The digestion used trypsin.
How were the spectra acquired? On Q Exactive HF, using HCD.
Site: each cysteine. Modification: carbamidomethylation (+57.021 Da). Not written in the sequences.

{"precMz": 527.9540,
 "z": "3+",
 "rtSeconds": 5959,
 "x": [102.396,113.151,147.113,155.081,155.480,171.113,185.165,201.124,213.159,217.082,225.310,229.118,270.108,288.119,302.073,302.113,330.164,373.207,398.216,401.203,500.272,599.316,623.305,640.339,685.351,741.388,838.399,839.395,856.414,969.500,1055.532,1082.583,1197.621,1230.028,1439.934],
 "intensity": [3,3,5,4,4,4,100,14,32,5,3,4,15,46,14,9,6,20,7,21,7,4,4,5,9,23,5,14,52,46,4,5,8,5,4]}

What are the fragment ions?
ion	m/z
y1	147.113
y3	398.216
y5	640.339
y6	741.388
y7	856.414
y8	969.500
y9	1082.583
y10	1197.621
y10^2+	599.316
y12^2+	685.351
b2	213.159
b5	500.272
y7-H2O	838.399
y7-NH3	839.395
a2	185.165
int. VA	171.113
int. DI-CO	201.124
int. TD	217.082
int. DI	229.118
int. ATD-H2O	270.108
int. ATD	288.119
int. TDI	330.164
int. ATDI	401.203

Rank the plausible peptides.
LVATDIIDTLENHK, 99%

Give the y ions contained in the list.
y1, y3, y5, y6, y7, y8, y9, y10 and y12.

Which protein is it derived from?
ATP-dependent 6-phosphofructokinase (pfkA, A0A3Q8CC14, Liquorilactobacillus nagelii), residues 291 to 304; the same sequence is also encoded elsewhere (other genes: 1).

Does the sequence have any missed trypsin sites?
Count: 0.

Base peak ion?
The peak at m/z 185.165 belongs to a2, i.e. the first 2 residues (LV), charge 1+, minus CO.